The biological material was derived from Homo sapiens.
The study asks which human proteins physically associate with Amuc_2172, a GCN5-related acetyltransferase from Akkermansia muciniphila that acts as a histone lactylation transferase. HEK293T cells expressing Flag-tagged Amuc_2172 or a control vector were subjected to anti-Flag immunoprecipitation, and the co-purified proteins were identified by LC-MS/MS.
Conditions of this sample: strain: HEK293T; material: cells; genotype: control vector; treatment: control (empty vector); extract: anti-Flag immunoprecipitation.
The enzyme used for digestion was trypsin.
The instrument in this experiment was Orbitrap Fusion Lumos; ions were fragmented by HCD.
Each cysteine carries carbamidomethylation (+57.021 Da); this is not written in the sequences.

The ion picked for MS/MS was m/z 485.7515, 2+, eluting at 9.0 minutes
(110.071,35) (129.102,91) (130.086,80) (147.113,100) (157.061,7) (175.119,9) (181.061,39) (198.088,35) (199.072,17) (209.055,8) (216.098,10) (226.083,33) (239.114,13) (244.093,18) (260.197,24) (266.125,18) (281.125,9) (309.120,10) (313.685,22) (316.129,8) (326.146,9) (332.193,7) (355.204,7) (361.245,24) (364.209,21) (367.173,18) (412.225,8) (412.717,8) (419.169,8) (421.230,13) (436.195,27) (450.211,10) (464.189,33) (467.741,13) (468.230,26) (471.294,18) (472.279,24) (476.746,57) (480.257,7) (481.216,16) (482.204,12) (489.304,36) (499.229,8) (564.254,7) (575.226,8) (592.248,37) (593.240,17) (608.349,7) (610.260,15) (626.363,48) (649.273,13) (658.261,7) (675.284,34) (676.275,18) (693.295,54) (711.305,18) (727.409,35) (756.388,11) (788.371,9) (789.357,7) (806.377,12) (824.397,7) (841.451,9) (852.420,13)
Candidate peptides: {"ENTHQTLK": "99%"}
Chemical formula: C40H67N13O15
Theoretical neutral mass: 969.4880 Da
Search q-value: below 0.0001
Protein: MICOS complex subunit MIC19 (CHCHD3, Q9NX63)
Species: Homo sapiens
Measured neutral mass: 969.488 Da
Peak labels:
147.113 y1+
129.102 y1-H2O+
130.086 y1-NH3+
476.746 p-H2O++
693.295 b6-H2O+
626.363 y5+
592.248 b5-H2O+
489.304 y4+
727.409 y6+
110.071 imm(H)
226.083 b2-H2O+
464.189 b4-H2O+
472.279 y4-NH3+
361.245 y3+
260.197 y2+
313.685 y5++
364.209 y6++
266.125 HQ internal
244.093 b2+
711.305 b6+
367.173 THQ internal
471.294 y4-H2O+
481.216 NTHQ internal
610.260 b5+
239.114 TH internal
421.230 y7++
806.377 b7-H2O+
482.204 b4+
216.098 a2+
841.451 y7+
412.225 y7-H2O++
412.717 y7-NH3++
824.397 b7+
608.349 y5-H2O+
355.204 y6-H2O++
480.257 HQTL internal